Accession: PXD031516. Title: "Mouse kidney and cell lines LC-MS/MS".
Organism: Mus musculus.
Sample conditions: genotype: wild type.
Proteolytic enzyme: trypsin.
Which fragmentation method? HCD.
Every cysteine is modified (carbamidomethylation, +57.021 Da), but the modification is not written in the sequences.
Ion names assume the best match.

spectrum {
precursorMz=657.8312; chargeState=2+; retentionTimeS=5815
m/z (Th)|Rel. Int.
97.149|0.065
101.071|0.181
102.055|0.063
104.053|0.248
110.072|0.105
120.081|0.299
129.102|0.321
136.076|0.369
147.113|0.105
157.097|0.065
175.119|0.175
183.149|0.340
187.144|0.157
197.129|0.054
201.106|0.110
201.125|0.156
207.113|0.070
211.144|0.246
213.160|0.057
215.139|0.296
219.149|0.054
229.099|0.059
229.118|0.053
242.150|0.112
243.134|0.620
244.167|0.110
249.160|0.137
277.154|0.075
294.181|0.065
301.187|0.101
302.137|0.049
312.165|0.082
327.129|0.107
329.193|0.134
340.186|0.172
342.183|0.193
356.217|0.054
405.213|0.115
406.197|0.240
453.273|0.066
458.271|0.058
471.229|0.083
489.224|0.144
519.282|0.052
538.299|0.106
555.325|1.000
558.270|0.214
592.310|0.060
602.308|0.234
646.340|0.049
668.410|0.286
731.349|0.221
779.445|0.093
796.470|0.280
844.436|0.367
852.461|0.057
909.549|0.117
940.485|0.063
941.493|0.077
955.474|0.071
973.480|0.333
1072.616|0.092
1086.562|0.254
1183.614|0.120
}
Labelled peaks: 102.06 E immonium, 104.05 M immonium, 175.12 y1, 201.11 a2, 229.10 b2, 312.17 y3-17, 329.19 y3, 340.19 internal-PLE, 342.18 b3, 356.22 internal-LEL, 453.27 internal-PLEL, 471.23 b4, 489.22 y4, 592.31 y10(2+), 602.31 y5, 731.35 y6, 844.44 y7, 955.47 y8-18, 973.48 y8, 1086.56 y9, 1183.61 y10
Possible sequences: {"MPLELELCPGR": "99%"}
Modified residues: only the fixed ones
Monoisotopic mass: 1313.6472 Da
Intensity explained: 31%
Species: Mus musculus
Stretches of unproven order: P9-G10